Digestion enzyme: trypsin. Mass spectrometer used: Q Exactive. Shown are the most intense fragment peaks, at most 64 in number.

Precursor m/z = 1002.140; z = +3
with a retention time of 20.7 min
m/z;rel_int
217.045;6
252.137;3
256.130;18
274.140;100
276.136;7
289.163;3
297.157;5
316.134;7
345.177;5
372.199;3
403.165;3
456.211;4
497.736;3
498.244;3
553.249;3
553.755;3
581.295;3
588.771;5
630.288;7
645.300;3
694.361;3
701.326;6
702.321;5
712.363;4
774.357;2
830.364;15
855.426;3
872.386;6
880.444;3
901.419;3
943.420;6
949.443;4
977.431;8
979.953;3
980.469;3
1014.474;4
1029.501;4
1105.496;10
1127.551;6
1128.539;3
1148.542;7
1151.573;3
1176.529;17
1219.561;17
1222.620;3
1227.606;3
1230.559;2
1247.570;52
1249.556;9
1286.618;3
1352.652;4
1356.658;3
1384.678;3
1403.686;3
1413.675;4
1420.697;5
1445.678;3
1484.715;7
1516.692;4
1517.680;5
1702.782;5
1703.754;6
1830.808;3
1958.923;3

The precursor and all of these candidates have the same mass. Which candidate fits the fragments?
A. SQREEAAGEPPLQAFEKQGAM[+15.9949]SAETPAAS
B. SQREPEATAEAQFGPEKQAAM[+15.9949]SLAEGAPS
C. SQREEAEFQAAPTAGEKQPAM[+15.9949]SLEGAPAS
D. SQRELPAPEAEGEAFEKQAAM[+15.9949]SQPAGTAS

C fits best.

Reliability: 0.99
Fragment ions:
y(3): 274.140
b(11): 1247.570
y(3)-H2O: 256.130
b(10): 1176.529
b(7): 830.364
b(9): 1105.496
b(8): 977.431
int FQ: 276.136
int PAM[+15.9949]: 316.134
b(5): 630.288
a(10): 1148.542
b(6): 701.326
y(4): 345.177
b(10)²⁺: 588.771
int QPA: 297.157
b(16): 1702.782
int PTAGE: 456.211
y(10): 949.443
y(14)-H2O: 1413.675
y(21)²⁺: 1014.474
b(14): 1516.692
b(18): 1958.923
b(3): 372.199
b(21)-H2O²⁺: 1128.539
int PAM[+15.9949]S: 403.165
b(9)²⁺ isotope: 553.755
b(18)²⁺: 979.953
b(9)²⁺: 553.249
b(13): 1445.678
b(11)-NH3: 1230.559
Apparently also in the isolation window: TLSTQSSAVLAAGGPEQDGGR/2 at m/z 1001.50, with y(3) 289.163, y(9) 872.386, y(10) 943.420, y(12) 1127.551, y(15) 1384.678